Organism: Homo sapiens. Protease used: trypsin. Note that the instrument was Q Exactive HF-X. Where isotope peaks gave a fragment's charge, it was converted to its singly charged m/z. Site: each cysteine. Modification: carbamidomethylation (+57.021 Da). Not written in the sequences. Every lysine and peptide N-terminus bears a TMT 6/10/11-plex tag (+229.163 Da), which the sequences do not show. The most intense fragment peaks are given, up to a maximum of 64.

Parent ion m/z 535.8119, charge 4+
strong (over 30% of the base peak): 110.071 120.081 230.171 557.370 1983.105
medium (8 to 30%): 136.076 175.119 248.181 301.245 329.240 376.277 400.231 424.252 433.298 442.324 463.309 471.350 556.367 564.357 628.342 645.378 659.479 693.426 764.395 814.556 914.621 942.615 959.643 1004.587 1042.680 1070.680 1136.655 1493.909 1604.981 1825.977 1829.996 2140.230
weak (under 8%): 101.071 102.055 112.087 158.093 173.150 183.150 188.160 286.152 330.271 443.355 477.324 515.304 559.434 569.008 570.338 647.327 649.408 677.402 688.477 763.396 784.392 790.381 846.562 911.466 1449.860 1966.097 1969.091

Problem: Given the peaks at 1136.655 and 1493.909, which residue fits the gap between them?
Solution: Gap 357.254: lysine (K) with a TMT 6/10/11-plex tag, residue mass 357.258.

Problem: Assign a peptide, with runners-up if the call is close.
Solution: KTWFDKPNFNR
Probability correct: 0.99

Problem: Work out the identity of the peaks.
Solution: 175.12 y1, 647.33 y5, 1004.59 y6, 688.48 b2, 1136.66 b5, 1493.91 b6, 569.01 b8 3+, 158.09 y1-NH3, 559.43 a1, 846.56 a3, 2140.23 precursor, 112.09 imm(R-NH3), 120.08 imm(F), 230.17 tag ion

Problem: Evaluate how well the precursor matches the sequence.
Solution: That is an error of -0.6 ppm, since the calculated m/z is 535.8122.